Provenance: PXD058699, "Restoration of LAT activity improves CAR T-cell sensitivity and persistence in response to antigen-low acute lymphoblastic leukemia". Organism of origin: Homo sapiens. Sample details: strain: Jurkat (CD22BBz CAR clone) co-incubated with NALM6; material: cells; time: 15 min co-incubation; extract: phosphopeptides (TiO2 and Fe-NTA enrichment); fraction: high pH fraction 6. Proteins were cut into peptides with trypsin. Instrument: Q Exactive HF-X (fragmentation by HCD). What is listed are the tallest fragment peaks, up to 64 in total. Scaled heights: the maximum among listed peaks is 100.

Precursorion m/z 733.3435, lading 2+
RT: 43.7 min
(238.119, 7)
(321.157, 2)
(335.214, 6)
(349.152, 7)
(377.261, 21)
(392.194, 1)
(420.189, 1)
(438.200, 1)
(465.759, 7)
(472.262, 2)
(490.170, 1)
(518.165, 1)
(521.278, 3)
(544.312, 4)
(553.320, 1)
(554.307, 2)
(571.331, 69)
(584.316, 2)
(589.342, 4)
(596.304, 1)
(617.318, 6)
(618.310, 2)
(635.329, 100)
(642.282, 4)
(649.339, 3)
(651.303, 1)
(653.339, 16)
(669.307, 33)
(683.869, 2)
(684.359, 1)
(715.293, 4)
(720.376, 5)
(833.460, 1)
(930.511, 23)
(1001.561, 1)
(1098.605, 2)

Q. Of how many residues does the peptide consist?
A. The peptide is 14 residues long.

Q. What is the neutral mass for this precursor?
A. That works out to 1464.672 Da: (m/z − 1.00728) × 2.

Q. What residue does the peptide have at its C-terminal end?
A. Arginine, written R.

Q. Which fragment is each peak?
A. 335.21 y3; 521.28 y5; 649.34 y6; 720.38 y7; 833.46 y8; 930.51 y9; 465.76 y9 2+; 1001.56 y10; 1098.61 y11; 584.32 y12-H3PO4 2+; 438.20 b5-H3PO4; 518.17 b5-H2O; 684.36 parent-H3PO4 2+

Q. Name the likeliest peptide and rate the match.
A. EAS[+79.9663]PAPLAQGEPGR[+6.0201]
Confidence: 0.99
Next best: n/a

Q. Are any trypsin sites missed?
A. No site was missed.

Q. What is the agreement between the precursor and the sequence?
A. Compared with the calculated m/z (733.3426), the error amounts to +1.3 ppm.